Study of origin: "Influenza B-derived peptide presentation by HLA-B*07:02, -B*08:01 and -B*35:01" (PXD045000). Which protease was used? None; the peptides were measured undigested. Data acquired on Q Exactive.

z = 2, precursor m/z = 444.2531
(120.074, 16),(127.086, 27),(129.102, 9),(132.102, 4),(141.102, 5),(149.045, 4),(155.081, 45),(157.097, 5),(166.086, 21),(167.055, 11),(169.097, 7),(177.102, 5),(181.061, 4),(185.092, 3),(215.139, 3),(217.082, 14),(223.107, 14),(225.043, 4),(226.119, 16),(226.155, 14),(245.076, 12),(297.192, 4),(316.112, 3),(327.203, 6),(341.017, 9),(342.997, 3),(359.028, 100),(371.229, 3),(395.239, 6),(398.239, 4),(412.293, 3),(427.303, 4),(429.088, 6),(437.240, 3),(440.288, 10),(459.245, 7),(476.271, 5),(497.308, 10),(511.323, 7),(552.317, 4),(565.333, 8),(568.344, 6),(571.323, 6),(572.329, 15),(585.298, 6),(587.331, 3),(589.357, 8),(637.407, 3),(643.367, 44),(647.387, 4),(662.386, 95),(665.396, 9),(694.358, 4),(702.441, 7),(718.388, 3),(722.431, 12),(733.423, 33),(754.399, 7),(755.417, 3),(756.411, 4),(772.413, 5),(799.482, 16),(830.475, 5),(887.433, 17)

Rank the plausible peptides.
GPAPKTLGF, very strong

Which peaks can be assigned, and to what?
127.086 (a2) | 155.081 (b2) | 166.086 (y1) | 223.107 (y2) | 226.119 (b3) | 297.192 (internal APK) | 327.203 (internal PKT) | 398.239 (internal APKT) | 437.240 (y4) | 440.288 (internal PKTL) | 497.308 (internal PKTLG) | 552.317 (b6) | 565.333 (y5) | 637.407 (a7) | 647.387 (b7-H2O) | 662.386 (y6) | 665.396 (b7) | 733.423 (y7) | 830.475 (y8)

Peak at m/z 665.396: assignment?
It is b7 at m/z 665.396: the first 7 residues (GPAPKTL), charge 1+.

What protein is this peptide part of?
Helicase-like transcription factor (HLTF, Q14527), residues 172 to 180.

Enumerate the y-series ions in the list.
y1, y2, y4, y5, y6, y7 and y8.

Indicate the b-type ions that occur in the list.
b2, b3, b6 and b7.